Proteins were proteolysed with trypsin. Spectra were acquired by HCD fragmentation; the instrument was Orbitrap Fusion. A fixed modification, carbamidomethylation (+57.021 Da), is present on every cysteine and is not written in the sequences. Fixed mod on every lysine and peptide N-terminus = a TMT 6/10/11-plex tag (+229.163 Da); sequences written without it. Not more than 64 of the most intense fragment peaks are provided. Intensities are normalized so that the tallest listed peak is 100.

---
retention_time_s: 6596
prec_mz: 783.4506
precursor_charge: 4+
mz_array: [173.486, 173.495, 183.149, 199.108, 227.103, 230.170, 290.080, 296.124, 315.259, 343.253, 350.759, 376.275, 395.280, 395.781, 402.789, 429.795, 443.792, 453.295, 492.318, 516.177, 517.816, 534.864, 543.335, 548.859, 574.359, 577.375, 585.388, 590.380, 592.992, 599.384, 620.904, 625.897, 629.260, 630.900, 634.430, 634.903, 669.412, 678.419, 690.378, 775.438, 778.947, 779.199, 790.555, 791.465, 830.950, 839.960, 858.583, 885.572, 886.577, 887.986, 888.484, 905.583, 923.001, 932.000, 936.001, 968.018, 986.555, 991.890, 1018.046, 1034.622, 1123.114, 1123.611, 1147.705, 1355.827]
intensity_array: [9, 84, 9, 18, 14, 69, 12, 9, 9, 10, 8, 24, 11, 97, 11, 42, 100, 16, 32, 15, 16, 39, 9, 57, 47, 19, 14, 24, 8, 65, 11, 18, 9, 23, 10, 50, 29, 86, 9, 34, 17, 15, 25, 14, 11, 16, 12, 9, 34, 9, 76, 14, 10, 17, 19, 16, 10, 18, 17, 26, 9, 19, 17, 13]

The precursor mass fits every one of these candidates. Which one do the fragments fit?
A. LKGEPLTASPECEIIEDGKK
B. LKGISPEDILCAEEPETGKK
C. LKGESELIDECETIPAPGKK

Option A: LKGEPLTASPECEIIEDGKK.

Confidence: 99%
Fragment annotation:
199.108  internal EP-CO
227.103  internal EP
230.170  tag ion
290.080  internal EC
315.259  a1
343.253  b1
350.759  b2++
376.275  y1
395.781  y3++
443.792  b4++
453.295  y4++
492.318  b5++
516.177  internal PECE
517.816  y5++
548.859  b6++
574.359  y6++
590.380  b7-H2O++
599.384  b7++
625.897  b8-H2O++
629.260  internal PECEI
630.900  y7++
634.903  b8++
669.412  b9-H2O++
678.419  b9++
775.438  y9++
778.947  precursor-H2O++++
779.199  precursor-NH3++++
790.555  y3
791.465  b11++
830.950  y10-H2O++
839.960  y10++
858.583  a4
886.577  b4
888.484  y11++
905.583  y4
923.001  y12-H2O++
932.000  y12++
936.001  b13++
1018.046  y14++
1034.622  y5
1123.114  y16++
1123.611  y16++ isotope
1147.705  y6
1355.827  b9